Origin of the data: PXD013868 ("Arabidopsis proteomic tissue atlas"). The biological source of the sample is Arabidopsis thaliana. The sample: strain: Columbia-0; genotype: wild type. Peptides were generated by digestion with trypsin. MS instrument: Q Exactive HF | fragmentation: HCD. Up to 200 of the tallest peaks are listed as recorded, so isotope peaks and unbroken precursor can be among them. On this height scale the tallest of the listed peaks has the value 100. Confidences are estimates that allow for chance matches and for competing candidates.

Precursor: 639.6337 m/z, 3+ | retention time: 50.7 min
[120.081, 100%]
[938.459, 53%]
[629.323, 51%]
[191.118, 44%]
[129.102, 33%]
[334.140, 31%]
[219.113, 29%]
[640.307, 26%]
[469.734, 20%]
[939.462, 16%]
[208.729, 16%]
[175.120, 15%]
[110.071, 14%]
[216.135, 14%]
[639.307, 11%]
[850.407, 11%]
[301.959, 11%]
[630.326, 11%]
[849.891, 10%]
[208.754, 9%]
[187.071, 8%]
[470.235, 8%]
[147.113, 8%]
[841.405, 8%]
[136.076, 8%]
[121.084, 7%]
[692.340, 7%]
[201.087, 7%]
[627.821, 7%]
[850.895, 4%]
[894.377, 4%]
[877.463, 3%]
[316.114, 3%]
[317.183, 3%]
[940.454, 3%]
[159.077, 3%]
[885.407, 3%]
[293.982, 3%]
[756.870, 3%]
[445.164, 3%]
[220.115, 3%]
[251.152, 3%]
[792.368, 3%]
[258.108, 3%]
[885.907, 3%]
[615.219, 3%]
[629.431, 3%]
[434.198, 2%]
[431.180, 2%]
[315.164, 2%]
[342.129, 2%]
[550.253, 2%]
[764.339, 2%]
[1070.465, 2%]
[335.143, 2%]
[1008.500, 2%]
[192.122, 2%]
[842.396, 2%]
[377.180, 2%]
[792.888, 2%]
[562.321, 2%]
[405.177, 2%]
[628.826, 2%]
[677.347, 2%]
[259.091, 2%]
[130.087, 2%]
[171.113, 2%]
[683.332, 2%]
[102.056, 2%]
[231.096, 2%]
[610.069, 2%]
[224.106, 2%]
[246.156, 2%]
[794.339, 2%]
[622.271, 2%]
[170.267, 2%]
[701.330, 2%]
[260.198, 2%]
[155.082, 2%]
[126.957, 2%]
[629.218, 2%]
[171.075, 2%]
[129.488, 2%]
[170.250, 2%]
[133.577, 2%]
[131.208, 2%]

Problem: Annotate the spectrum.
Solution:
m/z 175.12: y1
m/z 629.32: y5
m/z 315.16: y5^2+
m/z 841.41: y7
m/z 938.46: y8
m/z 469.73: y8^2+
m/z 627.82: y11^2+
m/z 692.34: y12^2+
m/z 756.87: y13^2+
m/z 849.89: y15^2+
m/z 885.41: y16^2+
m/z 219.11: b2
m/z 334.14: b3
m/z 405.18: b4
m/z 683.33: y12-18^2+
m/z 191.12: a2
m/z 377.18: a4
m/z 159.08: int AD-28
m/z 187.07: int AD
m/z 201.09: int AE
m/z 216.14: int SK
m/z 231.10: int ET
m/z 258.11: int ADA
m/z 259.09: int EE
m/z 316.11: int DAE
m/z 317.18: int TSK
m/z 342.13: int DPE
m/z 431.18: int AEET
m/z 102.06: imm(E)
m/z 120.08: imm(F)
m/z 121.08: imm(F) iso1
m/z 192.12: a2 iso1
m/z 220.12: b2 iso1
m/z 335.14: b3 iso1
m/z 470.24: y8^2+ iso1
m/z 630.33: y5 iso1
m/z 885.91: y16^2+ iso1
m/z 939.46: y8 iso1

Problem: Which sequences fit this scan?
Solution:
  FADAEETSKPPDPELDR, 99%